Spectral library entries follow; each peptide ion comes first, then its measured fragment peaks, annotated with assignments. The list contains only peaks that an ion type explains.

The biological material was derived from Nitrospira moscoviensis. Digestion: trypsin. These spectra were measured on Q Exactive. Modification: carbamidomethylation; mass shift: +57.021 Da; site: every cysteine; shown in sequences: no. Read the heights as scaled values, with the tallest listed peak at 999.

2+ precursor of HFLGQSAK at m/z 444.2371
84.044	32	imm Q-NH3
84.081	172	imm K-NH3
86.096	262	imm L/I
101.071	57	imm Q
110.071	999	imm H
120.080	47	imm F
129.102	218	y1-H2O
130.086	142	y1-NH3
147.112	163	y1
218.149	59	y2
257.138	255	a2
285.133	270	b2
299.169	19	int LGQ
305.182	97	y3
326.661	43	b6-H2O²⁺
344.152	18	int GQSA
380.204	86	b3-H2O
398.215	37	b3
416.207	18	y4-NH3
455.237	17	b4
490.259	80	y5
583.292	32	b5
603.341	144	y6
652.315	39	b6-H2O
670.319	26	b6
750.403	78	y7
How sure: 0.99

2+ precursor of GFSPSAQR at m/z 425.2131
60.045	124	imm S
70.066	581	imm P
101.071	58	imm Q
112.087	74	imm R-NH3
120.080	578	imm F
157.097	234	int SP-CO
158.091	39	y1-NH3
167.081	81	int SP-H2O
175.118	285	y1
177.101	999	a2
185.091	207	int SP
205.096	422	b2
279.652	488	y5²⁺
286.149	80	y2-NH3
292.129	104	b3
303.176	80	y2
314.163	198	y6-H2O²⁺
357.184	36	y3-NH3
374.212	142	y3
443.234	39	y4-H2O
461.245	488	y4
558.298	458	y5
645.328	260	y6
How sure: 0.99

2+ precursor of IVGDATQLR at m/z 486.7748
72.081	319	imm V
74.060	39	imm T
86.097	999	imm L/I
112.087	48	imm R-NH3
157.107	27	y1-H2O
158.092	29	y1-NH3
175.118	156	y1
185.164	568	a2
213.158	135	b2
230.111	20	int TQ
517.304	28	y4
588.344	187	y5
703.365	23	y6
743.367	24	y7-NH3
760.389	370	y7
859.447	58	y8
How sure: 0.99